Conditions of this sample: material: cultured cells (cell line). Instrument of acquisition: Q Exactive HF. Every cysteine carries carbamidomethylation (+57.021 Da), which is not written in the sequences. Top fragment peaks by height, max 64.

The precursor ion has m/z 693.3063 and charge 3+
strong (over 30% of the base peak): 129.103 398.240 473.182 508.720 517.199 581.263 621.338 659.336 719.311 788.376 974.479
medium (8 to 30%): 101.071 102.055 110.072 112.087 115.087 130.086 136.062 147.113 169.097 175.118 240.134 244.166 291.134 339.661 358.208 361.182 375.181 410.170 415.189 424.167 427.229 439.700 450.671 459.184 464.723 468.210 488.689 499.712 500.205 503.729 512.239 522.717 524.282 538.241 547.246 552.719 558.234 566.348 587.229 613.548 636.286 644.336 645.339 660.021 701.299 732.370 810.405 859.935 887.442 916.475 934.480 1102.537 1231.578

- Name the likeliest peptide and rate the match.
  M[Oxidation]RAHS[Phospho]PAEGASVESSSPGPK (confident)

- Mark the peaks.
  129.103 y1-H2O+ | 398.240 y4+ | 788.376 y8+ | 974.479 y10+ | 581.263 b5-H3PO4+ | 659.336 y7+ | 517.199 b9++ | 887.442 y9+ | 1102.537 y12+ | 587.229 b11-H2O++ | 147.113 y1+ | 488.689 b8++ | 424.167 b7++ | 1231.578 y13+ | 468.210 b9-H3PO4++ | 291.134 b5-H3PO4++ | 547.246 b11-H3PO4++ | 110.072 immonium H | 439.700 b8-H3PO4++ | 244.166 y2+ | 503.729 b10-H3PO4++ | 552.719 b10++ | 130.086 y1-NH3+ | 102.055 immonium E | 512.239 b4+ | 169.097 internal PA | 339.661 b6-H3PO4++ | 112.087 immonium R-NH3 | 375.181 b3+